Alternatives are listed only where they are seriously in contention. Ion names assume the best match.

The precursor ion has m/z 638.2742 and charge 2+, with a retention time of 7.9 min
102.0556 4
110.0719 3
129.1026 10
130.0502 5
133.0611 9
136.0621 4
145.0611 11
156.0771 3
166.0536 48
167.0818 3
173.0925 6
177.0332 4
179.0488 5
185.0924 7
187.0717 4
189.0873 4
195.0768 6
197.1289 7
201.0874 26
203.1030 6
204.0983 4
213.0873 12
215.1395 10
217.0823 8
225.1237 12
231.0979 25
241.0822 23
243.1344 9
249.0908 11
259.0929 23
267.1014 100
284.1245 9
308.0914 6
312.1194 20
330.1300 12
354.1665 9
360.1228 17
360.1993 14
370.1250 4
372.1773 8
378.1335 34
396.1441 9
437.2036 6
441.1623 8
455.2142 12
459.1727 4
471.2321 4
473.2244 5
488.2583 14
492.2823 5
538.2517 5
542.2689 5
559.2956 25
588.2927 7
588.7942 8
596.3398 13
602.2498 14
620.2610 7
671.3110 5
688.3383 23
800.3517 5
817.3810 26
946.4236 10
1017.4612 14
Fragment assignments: {"y1": 133.06, "y2": 204.10, "y3": 360.20, "y4": 488.26, "y5": 559.30, "y6": 688.34, "y7": 817.38, "y8": 946.42, "y9": 1017.46, "b2": 259.09, "b3": 330.13, "b4": 459.17, "y2-NH3": 187.07, "y4-NH3": 471.23, "y5-NH3": 542.27, "y6-NH3": 671.31, "y7-NH3": 800.35, "b2-H2O": 241.08, "b3-H2O": 312.12, "b4-H2O": 441.16, "a1": 102.06, "a2": 231.10}
Shortlist:
1. EEAEEEAQRAN (0.99)
Modifications: none
Formula: C49H78N16O24
Mass error: -2.9 ppm
Share of listed intensity explained: 36%
Measured neutral mass: 1274.534 Da
Residues the ladder does not order: none

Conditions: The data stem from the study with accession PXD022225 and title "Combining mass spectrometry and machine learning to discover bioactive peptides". The biological material was derived from Mus musculus. Digestion protocol: none (no protease). Fragmented using HCD.